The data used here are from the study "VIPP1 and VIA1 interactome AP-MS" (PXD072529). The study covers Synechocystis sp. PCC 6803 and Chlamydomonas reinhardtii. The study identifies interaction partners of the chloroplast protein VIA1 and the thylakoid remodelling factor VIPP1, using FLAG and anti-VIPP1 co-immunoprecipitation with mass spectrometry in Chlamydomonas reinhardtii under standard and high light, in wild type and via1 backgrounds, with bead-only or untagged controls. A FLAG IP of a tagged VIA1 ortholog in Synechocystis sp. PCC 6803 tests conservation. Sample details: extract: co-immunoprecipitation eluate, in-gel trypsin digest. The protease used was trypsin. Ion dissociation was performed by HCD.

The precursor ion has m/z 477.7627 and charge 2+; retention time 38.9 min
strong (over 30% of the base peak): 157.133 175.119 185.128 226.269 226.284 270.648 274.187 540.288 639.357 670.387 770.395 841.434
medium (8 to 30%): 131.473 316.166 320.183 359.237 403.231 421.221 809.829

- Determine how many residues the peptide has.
  Number of residues: 8.

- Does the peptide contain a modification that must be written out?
  No, nothing to report.

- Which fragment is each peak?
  {"y6": 770.40, "y4": 540.29, "y5": 639.36, "a2": 157.13, "b2": 185.13, "y4++": 270.65, "y7": 841.43, "y2": 274.19, "y1": 175.12, "y7++": 421.22, "y3": 403.23, "y5++": 320.18, "b3": 316.17}

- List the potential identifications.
  LAMVHEVR (0.99)

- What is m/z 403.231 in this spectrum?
  m/z 403.231, ion y3, the last 3 residues (EVR), charge 1+.

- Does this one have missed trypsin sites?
  No missed cleavages.

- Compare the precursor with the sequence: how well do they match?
  theoretical_mz=477.7631; error=-0.9 ppm.